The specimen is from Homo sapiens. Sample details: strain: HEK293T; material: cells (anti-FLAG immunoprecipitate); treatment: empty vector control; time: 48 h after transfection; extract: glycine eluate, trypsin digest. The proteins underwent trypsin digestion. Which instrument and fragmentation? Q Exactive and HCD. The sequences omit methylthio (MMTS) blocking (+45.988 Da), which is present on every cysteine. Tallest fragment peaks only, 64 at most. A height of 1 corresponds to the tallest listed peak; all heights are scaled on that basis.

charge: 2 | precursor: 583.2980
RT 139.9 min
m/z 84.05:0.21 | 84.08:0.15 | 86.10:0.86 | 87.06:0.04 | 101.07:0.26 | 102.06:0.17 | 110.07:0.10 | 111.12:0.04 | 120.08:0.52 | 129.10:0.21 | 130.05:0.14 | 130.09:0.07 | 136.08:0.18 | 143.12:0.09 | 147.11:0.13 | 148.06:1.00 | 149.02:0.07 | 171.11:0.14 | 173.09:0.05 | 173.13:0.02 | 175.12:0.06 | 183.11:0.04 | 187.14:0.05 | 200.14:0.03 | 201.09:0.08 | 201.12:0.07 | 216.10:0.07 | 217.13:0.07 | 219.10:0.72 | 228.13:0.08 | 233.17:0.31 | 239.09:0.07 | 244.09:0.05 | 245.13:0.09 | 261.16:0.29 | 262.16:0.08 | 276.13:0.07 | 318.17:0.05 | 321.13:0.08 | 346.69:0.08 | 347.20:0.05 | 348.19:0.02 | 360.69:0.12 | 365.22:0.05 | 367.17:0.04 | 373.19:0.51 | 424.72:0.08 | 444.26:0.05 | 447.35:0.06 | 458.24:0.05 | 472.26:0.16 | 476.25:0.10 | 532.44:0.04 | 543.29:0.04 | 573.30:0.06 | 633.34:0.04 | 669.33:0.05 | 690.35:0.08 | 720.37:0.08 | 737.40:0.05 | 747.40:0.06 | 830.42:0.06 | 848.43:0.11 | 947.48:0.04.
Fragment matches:
m/z 148.06: y1 +E
m/z 219.10: y2 +A
m/z 318.17: y3 +V
m/z 690.35: y6 +PFQ
m/z 261.16: b2 +FL
m/z 348.19: b3 +S
m/z 476.25: b4 +Q
m/z 573.30: b5 +P
m/z 720.37: b6 +F
m/z 848.43: b7 +Q
m/z 130.05: y1-H2O
m/z 201.09: y2-H2O
m/z 458.24: b4-H2O
m/z 830.42: b7-H2O
m/z 233.17: a2
m/z 143.12: internal VA-CO
m/z 171.11: internal VA
m/z 173.13: internal LS-CO
m/z 183.11: internal LS-H2O
m/z 200.14: internal QV-CO
m/z 201.12: internal LS
m/z 216.10: internal SQ
m/z 217.13: internal PF-CO
m/z 228.13: internal QV
m/z 245.13: internal PF
m/z 276.13: internal FQ
m/z 373.19: internal QPF
m/z 472.26: internal PFQV
m/z 543.29: internal PFQVA
m/z 84.05: imm E-H2O
m/z 86.10: imm L/I
m/z 101.07: imm Q
m/z 102.06: imm E
m/z 120.08: imm F
Top hit: FLSQPFQVAE (confidence 0.99)
Modified residues: none | Molecular formula: C55H80N12O16 | Bonds covered: 8 of 9 | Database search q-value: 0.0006 | Protein: ATP synthase F(1) complex subunit beta, mitochondrial (ATP5F1B, P06576) | Protein positions: 463-472 | Measured neutral mass: 1164.581 Da